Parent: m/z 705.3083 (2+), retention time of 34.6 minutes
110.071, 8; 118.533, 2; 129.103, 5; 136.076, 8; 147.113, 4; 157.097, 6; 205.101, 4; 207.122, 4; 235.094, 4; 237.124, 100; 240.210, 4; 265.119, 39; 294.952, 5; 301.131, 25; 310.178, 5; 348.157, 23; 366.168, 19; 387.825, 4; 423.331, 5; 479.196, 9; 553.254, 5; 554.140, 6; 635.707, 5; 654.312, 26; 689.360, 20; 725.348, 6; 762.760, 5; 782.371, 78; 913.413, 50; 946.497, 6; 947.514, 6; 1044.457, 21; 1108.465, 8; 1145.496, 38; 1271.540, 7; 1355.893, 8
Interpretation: TYTMMGATENYK
Confidence: high, 99%
Chemical formula: C60H92N14O21S2
Bonds covered: 8 of 11
Protein: Kinesin-like protein KIF9 (KIF9, Q9HAQ2)
Location: 100-111
Taxon: Homo sapiens
Precursor neutral mass: 1408.602 Da
Labelled peaks: 237.124 = a2 | 782.371 = y7 | 913.413 = y8 | 265.119 = b2 | 1145.496 = y10 | 654.312 = y5 | 348.157 = b3-H2O | 1044.457 = y9 | 366.168 = b3 | 479.196 = b4-H2O | 136.076 = immonium Y | 725.348 = y6 | 310.178 = y2 | 129.103 = y1-H2O | 147.113 = y1

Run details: The sample under study is from Homo sapiens. Digest: trypsin. Fragmented using HCD.